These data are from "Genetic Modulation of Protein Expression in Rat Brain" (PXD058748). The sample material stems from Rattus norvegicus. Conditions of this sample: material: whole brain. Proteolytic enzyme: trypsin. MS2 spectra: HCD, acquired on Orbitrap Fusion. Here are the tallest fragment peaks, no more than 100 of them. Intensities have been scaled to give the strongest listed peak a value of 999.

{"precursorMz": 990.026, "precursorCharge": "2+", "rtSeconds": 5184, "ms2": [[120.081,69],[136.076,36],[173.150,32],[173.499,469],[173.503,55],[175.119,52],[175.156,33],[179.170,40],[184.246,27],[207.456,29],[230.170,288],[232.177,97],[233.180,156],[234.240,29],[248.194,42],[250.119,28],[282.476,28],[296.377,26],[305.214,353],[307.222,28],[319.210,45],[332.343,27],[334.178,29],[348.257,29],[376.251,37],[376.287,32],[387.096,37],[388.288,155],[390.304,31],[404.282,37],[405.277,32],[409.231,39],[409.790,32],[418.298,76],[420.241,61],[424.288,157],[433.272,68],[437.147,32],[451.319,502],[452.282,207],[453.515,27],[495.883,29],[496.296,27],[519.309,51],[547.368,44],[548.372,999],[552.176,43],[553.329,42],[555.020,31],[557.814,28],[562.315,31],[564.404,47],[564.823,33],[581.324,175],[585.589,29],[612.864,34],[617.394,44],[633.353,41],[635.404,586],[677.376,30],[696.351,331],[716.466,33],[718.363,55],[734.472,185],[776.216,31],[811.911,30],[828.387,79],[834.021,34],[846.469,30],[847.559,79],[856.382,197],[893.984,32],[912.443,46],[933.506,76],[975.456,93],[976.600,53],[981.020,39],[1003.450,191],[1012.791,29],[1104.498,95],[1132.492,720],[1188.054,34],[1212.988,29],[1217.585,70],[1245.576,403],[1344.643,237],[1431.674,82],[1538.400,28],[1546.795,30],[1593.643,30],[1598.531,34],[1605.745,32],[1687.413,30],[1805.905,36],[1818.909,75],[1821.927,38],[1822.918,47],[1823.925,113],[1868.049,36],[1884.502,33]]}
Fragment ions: [(120.081, "imm(F)"), (305.214, "cleaved tag"), (437.147, "int C[Carbamidomethyl]FE"), (451.319, "y1"), (452.282, "b1"), (548.372, "y2"), (552.176, "int EDC[Carbamidomethyl]F"), (553.329, "a2"), (581.324, "b2"), (617.394, "y3-18"), (633.353, "y8-18(2+)"), (635.404, "y3"), (696.351, "b3"), (716.466, "y4-18"), (734.472, "y4"), (828.387, "a4"), (847.559, "y5"), (856.382, "b4"), (975.456, "a5"), (976.600, "y6"), (981.020, "p-18(2+)"), (1003.450, "b5"), (1104.498, "a6"), (1132.492, "b6"), (1217.585, "a7"), (1245.576, "b7"), (1344.643, "b8"), (1431.674, "b9")]
Assignment: [TMTpro]-FEDC[Carbamidomethyl]FEIVSPK[TMTpro]
Posterior probability: 99%
Not ruled out: n/a
Formula: C78[13C]14H141N15[15N]4O26S | Monoisotopic mass: 1978.0367 Da | Bonds covered: 10 of 10 | Source protein: Guanylate cyclase soluble subunit alpha-2 (Gucy1a2, Q9WVI4) | Protein's organism: Rattus norvegicus | Order not fixed by the main ion series: none